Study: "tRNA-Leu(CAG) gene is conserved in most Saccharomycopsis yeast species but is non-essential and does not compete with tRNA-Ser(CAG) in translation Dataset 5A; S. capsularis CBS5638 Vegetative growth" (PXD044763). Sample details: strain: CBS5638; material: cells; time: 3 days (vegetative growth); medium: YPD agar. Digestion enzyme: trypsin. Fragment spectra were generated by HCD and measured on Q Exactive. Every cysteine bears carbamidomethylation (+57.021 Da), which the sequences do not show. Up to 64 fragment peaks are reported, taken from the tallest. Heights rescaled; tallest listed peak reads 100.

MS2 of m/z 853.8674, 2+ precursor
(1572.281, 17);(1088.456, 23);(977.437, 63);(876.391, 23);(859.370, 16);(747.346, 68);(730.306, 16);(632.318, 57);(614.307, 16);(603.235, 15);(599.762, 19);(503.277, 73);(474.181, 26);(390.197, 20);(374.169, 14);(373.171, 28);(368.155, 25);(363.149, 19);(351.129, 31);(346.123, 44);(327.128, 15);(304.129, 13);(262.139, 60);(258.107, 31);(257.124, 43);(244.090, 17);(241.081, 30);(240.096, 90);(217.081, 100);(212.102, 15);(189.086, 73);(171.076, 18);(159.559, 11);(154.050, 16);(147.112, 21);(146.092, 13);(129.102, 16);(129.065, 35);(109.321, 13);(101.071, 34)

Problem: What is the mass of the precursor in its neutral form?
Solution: 1705.720 Da; that is (m/z − 1.00728) times 2.

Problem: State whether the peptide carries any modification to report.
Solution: No.

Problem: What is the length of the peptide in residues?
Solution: Number of residues: 14.

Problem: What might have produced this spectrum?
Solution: SEEQQQTEDELQDK
Conf.: 99%
Other possibilities: none found

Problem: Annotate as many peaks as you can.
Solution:
y1	147.11
y2	262.14
y3	390.20
y4	503.28
y5	632.32
y6	747.35
y7	876.39
y8	977.44
b2	217.08
b3	346.12
b4	474.18
y1-H2O	129.10
y3-NH3	373.17
y5-H2O	614.31
y7-NH3	859.37
a2	189.09
int(EQ-H2O)	240.10
int(QD)	244.09
int(QQ)	257.12
int(EQ)	258.11
Imm-Q	101.07

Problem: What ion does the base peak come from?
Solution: It is b2 at m/z 217.081: the first 2 residues (SE), charge 1+.